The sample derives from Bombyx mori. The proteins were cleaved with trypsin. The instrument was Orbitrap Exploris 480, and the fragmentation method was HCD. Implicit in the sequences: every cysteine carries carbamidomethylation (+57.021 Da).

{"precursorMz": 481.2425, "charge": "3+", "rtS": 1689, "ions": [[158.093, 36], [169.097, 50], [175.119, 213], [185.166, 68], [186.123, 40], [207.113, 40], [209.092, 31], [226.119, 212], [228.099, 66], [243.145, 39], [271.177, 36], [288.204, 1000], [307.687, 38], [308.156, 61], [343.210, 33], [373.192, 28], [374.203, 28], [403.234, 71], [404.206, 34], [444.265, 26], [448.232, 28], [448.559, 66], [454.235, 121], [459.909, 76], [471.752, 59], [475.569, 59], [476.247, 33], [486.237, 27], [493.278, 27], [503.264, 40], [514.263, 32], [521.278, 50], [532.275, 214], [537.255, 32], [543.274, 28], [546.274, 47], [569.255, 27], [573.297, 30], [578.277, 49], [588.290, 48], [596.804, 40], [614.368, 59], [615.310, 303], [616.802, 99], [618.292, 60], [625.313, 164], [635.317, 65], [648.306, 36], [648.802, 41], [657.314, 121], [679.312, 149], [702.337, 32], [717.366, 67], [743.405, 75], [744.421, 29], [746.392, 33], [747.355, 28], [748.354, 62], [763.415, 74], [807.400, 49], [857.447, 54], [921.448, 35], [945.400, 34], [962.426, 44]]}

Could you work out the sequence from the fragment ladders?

A precursor at m/z 481.2425 with charge 3+ means a neutral mass of 1440.706 Da.

y ions, from the C-terminus, starting at water plus a proton (19.018):
y1 175.119: +156.101 = R
y2 288.204: +113.085 = L/I
y3 403.234: +115.030 = D
y4 532.275: +129.041 = E
y5 679.312: +147.037 = M(+15.99)
y6 807.400: +128.088 = K
y7 921.448: +114.048 = N
The last y ion falls 520.26 short of MH+, which corresponds to an unread stretch

Reading from the N-terminal end, the b series starts at a proton (1.007):
b2 186.123: +185.116 = possibly G + K (order not shown)
b4 374.203: +188.080 = possibly G + M, or S + T (order not shown)
b5 521.278: +147.075 = F
b6 635.317: +114.039 = N
b7 763.415: +128.098 = K

Reading, N- to C-terminus: [185.116][188.080]FNKM(ox)EDLR (unresolved stretches are given as masses). I and L are not distinguished.

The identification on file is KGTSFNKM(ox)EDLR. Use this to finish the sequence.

185.116 Da is KG, whose residues add up to 185.116.
188.080 Da is TS, whose residues add up to 188.080.
Total: 1440.703 Da calculated, 1440.706 Da from the precursor.

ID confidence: confident, 99%
Ion assignments: 158.093 (y1-NH3+) | 169.097 (b2-NH3+) | 175.119 (y1+) | 186.123 (b2+) | 243.145 (internal NK) | 271.177 (y2-NH3+) | 288.204 (y2+) | 374.203 (b4+) | 403.234 (y3+) | 404.206 (y6++) | 459.909 (p-CH4SO+++) | 475.569 (p-NH3+++) | 493.278 (a5+) | 503.264 (b5-H2O+) | 514.263 (y4-H2O+) | 521.278 (b5+) | 532.275 (y4+) | 537.255 (internal FNKM(ox)) | 569.255 (b10-NH3++) | 578.277 (y9++) | 615.310 (y5-CH4SO+) | 618.292 (b6-NH3+) | 625.313 (y11-CH4SO++) | 635.317 (b6+) | 648.306 (y11-H2O++) | 648.802 (y11-NH3++) | 657.314 (y11++) | 679.312 (y5+) | 743.405 (y6-CH4SO+) | 746.392 (b7-NH3+) | 763.415 (b7+) | 807.400 (y6+) | 857.447 (y7-CH4SO+) | 921.448 (y7+)